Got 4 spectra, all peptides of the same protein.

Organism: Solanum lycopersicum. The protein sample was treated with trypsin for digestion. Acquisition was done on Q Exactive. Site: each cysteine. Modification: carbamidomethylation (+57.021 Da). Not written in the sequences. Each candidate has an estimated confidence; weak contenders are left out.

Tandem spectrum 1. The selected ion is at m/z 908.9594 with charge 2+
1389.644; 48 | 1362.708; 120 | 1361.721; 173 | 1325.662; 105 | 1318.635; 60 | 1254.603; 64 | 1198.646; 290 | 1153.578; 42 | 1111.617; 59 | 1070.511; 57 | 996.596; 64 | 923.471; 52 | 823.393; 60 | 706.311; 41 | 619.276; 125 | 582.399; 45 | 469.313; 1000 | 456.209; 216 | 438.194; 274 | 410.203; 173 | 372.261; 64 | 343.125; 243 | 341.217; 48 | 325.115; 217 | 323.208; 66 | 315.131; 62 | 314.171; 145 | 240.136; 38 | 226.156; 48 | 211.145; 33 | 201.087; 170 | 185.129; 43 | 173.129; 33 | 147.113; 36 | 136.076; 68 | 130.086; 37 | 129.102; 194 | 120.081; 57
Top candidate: (pyro)-QSGSLYSDWDILPPKK (prob. 99%)
Peaks accounted for: y1 = 147.113, y3 = 372.261, y4 = 469.313, y5 = 582.399, y8 = 996.596, y9 = 1111.617, y10 = 1198.646, y11 = 1361.721, b4 = 343.125, b5 = 456.209, b6 = 619.276, b7 = 706.311, y1-H2O = 129.102, y1-NH3 = 130.086, b4-H2O = 325.115, b5-H2O = 438.194, a4 = 315.131, internal LP = 211.145, internal PK = 226.156, internal PPK = 323.208, imm(Y) = 136.076

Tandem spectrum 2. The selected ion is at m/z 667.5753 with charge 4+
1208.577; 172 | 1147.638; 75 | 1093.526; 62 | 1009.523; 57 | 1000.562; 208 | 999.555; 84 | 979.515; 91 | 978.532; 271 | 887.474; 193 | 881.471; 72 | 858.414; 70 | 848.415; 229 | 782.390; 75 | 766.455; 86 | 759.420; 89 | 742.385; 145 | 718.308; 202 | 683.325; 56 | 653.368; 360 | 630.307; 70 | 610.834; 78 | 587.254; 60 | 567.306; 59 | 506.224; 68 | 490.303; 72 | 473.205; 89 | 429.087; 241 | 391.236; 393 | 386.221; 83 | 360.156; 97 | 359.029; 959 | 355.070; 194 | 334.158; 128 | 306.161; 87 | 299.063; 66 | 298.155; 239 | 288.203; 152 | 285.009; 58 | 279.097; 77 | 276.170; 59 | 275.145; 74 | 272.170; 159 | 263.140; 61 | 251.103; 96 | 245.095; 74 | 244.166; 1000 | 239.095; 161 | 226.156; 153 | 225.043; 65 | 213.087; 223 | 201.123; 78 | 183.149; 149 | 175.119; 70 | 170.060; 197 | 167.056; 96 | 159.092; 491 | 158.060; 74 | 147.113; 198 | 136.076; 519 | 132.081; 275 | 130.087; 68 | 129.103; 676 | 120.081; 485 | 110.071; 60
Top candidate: WKAPM(ox)IDNPDFKDDPDLYVFPK (prob. 99%)
Peaks accounted for: y1 = 147.113, y2 = 244.166, y3 = 391.236, y4 = 490.303, y5 = 653.368, y6 = 766.455, y7 = 881.471, y8 = 978.532, y10 = 1208.577, y12 2+ = 742.385, y14 2+ = 848.415, b3 = 386.221, b5 = 630.307, b7 = 858.414, y1-H2O = 129.103, y1-NH3 = 130.087, y2-H2O = 226.156, b2-NH3 = 298.155, internal PD = 213.087, internal PM(ox) = 245.095, internal YV = 263.140, internal FK = 276.170, internal PDF = 360.156, internal PM(ox)ID = 473.205, internal DFKD = 506.224, internal PM(ox)IDN = 587.254, internal PDFKDD = 718.308, imm(F) = 120.081, imm(Y) = 136.076, imm(W) = 159.092

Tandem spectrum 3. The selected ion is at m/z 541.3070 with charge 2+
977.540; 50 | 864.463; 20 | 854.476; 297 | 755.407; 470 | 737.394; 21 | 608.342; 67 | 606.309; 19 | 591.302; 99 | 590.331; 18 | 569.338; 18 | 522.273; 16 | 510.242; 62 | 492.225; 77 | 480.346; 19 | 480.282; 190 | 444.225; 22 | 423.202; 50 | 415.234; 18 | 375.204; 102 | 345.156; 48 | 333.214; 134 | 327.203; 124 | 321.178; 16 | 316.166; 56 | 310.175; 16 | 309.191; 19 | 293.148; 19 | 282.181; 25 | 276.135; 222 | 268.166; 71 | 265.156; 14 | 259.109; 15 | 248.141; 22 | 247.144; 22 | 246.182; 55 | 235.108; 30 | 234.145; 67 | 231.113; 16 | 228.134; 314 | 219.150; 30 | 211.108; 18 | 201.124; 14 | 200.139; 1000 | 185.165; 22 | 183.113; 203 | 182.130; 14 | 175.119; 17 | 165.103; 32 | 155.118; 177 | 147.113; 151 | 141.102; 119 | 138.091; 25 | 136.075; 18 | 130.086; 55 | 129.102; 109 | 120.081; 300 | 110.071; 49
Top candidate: NLVFQFSVK (prob. 99%)
Peaks accounted for: y1 = 147.113, y2 = 246.182, y3 = 333.214, y4 = 480.282, y5 = 608.342, y6 = 755.407, y7 = 854.476, b2 = 228.134, b3 = 327.203, y1-H2O = 129.102, y1-NH3 = 130.086, y5-H2O = 590.331, y6-H2O = 737.394, b2-NH3 = 211.108, b3-H2O = 309.191, b3-NH3 = 310.175, a2 = 200.139, internal VF-CO = 219.150, internal FS = 235.108, internal VF = 247.144, internal FQ-CO = 248.141, internal FQ = 276.135, internal VFQ = 375.204, internal FQF = 423.202, internal VFQF = 522.273, imm(F) = 120.081

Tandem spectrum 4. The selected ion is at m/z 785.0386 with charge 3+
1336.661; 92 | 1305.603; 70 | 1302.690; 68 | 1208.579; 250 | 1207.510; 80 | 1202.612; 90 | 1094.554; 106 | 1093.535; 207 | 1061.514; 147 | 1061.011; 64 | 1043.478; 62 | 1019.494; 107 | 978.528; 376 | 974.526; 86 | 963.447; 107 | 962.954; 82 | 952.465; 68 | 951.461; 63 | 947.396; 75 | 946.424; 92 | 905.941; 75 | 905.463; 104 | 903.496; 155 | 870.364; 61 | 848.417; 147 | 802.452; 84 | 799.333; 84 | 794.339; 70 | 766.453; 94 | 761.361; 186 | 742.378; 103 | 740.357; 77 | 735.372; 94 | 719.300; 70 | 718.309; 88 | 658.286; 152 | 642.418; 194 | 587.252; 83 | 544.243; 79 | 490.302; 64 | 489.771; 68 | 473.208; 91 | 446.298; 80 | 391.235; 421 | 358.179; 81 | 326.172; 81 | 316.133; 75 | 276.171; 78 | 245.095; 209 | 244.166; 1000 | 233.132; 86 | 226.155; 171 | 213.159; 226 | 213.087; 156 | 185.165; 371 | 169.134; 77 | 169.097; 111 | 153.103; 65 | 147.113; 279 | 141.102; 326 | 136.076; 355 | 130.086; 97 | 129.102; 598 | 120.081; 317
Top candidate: APM(ox)IDNPDFKDDPDLYVFPK (prob. 99%)
Peaks accounted for: y1 = 147.113, y2 = 244.166, y3 = 391.235, y4 = 490.302, y6 = 766.453, y8 = 978.528, y8 2+ = 489.771, y10 = 1208.579, y11 = 1336.661, y12 2+ = 742.378, y14 2+ = 848.417, y16 2+ = 962.954, y17 2+ = 1019.494, y19 3+ = 761.361, b2 = 169.097, b3 = 316.133, b5 = 544.243, b6 = 658.286, b8 = 870.364, b14 2+ = 794.339, y1-H2O = 129.102, y1-NH3 = 130.086, y2-H2O = 226.155, a2 = 141.102, internal PD = 213.087, internal PM(ox) = 245.095, internal FK = 276.171, internal PDL = 326.172, internal PM(ox)I = 358.179, internal PM(ox)ID = 473.208, internal PM(ox)IDN = 587.252, internal PDFKDD = 718.309, internal PDLYVF = 735.372, imm(F) = 120.081, imm(Y) = 136.076

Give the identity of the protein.
Calreticulin (A0A3Q7ENN1).

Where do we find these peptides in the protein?
NLVFQFSVK (98-106), QSGSLYSDWDILPPKK (200-215), WKAPMIDNPDFKDDPDLYVFPK (298-319), APMIDNPDFKDDPDLYVFPK (300-319).

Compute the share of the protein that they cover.
12% (47 of 390 residues).